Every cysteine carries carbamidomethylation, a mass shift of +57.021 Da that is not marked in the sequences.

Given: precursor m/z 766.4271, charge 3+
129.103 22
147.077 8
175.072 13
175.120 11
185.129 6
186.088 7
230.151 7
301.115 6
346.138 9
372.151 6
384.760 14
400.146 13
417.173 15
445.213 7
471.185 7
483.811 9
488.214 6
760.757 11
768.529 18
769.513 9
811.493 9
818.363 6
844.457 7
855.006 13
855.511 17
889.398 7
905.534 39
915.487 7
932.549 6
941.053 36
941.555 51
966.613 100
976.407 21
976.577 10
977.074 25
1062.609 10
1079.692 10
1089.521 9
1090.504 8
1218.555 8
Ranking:
1) SSGNAATSGNAATKIPTPIVGVKR (90%)
Chemical formula: C97H169N31O33; Organism: Homo sapiens; Stretches of unproven order: G3-N4, G9-K14, P16-T17, P18-K23
Ions assigned: y1 (175.120) | y7++ (384.760) | y9 (966.613) | y9++ (483.811) | y10 (1079.692) | y16++ (811.493) | y17++ (855.006) | y18++ (905.534) | y19++ (941.053) | y20++ (976.577) | b2 (175.072) | b4 (346.138) | b5 (417.173) | b6 (488.214) | y19-NH3++ (932.549) | b5-NH3 (400.146) | b6-NH3 (471.185) | a2 (147.077) | p-NH3+++ (760.757) | int(NA) (186.088) | int(TK) (230.151) | y17++ 13C (855.511) | y19++ 13C (941.555)

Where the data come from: In terms of species, the sample is from Homo sapiens. Sample conditions: extract: whole proteome; method: triplex SILAC (light/medium/heavy), basic reversed-phase fractionation, Q Exactive; silac mix: light DMSO, medium lenalidomide 1 uM, heavy lenalidomide 10 uM; fraction: 13. For digestion, trypsin was used. Fragmentation was carried out by HCD.